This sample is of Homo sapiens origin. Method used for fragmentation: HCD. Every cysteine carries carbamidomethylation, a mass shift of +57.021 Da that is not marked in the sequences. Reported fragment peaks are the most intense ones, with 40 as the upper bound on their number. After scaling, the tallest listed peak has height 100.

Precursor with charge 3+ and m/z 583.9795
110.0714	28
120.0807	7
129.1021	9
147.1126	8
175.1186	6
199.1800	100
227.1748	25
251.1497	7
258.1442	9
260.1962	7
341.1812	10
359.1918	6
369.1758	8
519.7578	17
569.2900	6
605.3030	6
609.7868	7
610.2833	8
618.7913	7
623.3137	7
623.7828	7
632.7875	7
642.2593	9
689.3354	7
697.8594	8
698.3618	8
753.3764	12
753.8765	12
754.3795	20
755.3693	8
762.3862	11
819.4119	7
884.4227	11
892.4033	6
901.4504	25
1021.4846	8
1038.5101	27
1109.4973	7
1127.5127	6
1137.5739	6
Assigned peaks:
- y1 +K, 147.1126
- y2 +I, 260.1962
- y6, 754.3795
- y7 +F, 901.4504
- y8 +H, 1038.5101
- y8(2+), 519.7578
- y9 +V, 1137.5739
- y9(2+), 569.2900
- y12(2+) +SGL, 697.8594
- y13(2+) +E, 762.3862
- b2 +LL, 227.1748
- y1-H2O, 129.1021
- y5-NH3, 623.3137
- y7-NH3, 884.4227
- y8-NH3, 1021.4846
- y13-H2O(2+), 753.3764
- a2, 199.1800
- int HI, 251.1497
- int SGL, 258.1442
- immonium H, 110.0714
- immonium F, 120.0807
- y12(2+) M+1, 698.3618
- y13-H2O(2+) M+1, 753.8765
Proposed peptides:
  LLESGLVHFNENHIK (99%)
Calculated mass: 1748.9210 Da
Bond coverage: 8 of 14
Source protein: Cyclin-dependent kinase 13 (CDK13, Q14004)
Organism: Homo sapiens
Order not shown by the fragments: S4-L6, N10-H13